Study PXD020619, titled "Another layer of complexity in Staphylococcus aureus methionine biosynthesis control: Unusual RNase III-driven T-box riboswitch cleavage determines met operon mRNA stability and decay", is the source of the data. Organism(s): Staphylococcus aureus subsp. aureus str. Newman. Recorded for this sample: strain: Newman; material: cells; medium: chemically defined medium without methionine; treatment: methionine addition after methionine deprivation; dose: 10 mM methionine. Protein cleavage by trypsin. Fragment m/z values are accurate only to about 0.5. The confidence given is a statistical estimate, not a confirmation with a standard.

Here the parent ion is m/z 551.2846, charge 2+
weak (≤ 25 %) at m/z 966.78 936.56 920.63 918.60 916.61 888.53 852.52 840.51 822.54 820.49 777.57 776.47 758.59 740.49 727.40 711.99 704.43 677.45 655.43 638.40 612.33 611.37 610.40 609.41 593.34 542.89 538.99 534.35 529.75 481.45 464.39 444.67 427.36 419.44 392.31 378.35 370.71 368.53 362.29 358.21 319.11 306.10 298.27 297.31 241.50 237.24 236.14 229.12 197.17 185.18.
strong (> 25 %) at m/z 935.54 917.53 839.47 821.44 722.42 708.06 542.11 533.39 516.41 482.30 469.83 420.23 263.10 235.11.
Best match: YVVEEMR[+10.0083]R[+10.0083]
Probability: 99%
PTMs: a heavy SILAC label on R7 and a heavy SILAC label on R8; Elemental formula: C34[13C]12H76N6[15N]8O14S; Precursor error: -0.5 ppm; Backbone bonds with an ion: 6 of 7; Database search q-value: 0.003; Source protein: Phosphoglucosamine mutase (glmM, A6QJ02); Position in protein: 312-319; Taxon: Staphylococcus aureus; Neutral mass: 1100.555 Da; Residues whose order the peaks leave open: M6-R7
Peak annotations:
* 542.11 = precursor-H2O(2+)
* 235.11 = a2
* 917.53 = b7
* 420.23 = y6(2+)
* 482.30 = y3
* 263.10 = b2
* 839.47 = y6
* 469.83 = y7(2+)
* 593.34 = y4-H2O
* 611.37 = y4
* 185.18 = y1
* 740.49 = y5
* 464.39 = y3-H2O
* 918.60 = b7 iso1
* 612.33 = y4 iso1
* 920.63 = y7-H2O
* 840.51 = y6 iso1
* 362.29 = b3
* 370.71 = y5(2+)